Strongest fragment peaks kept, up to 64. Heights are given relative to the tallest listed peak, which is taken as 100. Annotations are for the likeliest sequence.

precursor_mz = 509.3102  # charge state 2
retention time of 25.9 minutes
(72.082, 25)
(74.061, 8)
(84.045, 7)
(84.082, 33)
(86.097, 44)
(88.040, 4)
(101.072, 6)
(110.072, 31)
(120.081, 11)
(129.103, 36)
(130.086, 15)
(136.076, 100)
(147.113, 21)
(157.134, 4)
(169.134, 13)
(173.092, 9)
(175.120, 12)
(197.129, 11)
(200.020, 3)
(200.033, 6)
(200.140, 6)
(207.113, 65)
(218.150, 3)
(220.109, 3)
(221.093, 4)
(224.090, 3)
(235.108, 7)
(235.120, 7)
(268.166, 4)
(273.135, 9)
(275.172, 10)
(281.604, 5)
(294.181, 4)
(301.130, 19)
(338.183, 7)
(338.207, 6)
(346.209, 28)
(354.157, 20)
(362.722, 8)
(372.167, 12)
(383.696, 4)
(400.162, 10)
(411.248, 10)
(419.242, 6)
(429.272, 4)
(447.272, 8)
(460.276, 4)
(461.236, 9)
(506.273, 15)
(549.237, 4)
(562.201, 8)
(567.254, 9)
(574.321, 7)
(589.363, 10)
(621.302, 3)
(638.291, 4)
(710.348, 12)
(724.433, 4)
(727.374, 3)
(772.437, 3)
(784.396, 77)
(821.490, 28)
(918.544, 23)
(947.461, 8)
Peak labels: 72.082 immonium V | 84.045 immonium E-18 | 84.082 immonium K-17 | 86.097 immonium L/I | 110.072 immonium H | 129.103 y1-18 | 130.086 y1-17 | 147.113 y1 | 169.134 a2 | 197.129 b2 | 294.181 b3 | 362.722 y6^2 | 411.248 y7^2 | 447.272 internal PHVL | 724.433 y6 | 821.490 y7 | 918.544 y8
Hits:
* VPPHVLVEK [highly likely, 95%]
Mass error: +3.9 ppm; Matched intensity: 35%; Cleavages seen: 4 of 8; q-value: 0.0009; Residues the ladder does not order: H4-E8

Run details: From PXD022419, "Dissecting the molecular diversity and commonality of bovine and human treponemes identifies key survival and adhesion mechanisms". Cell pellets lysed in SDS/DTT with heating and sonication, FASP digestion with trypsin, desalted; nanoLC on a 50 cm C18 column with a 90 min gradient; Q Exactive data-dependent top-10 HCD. Experimental condition: organism: Treponema phagedenis; material: cell pellet. Digestion: trypsin. Mass spectrometer used: Q Exactive.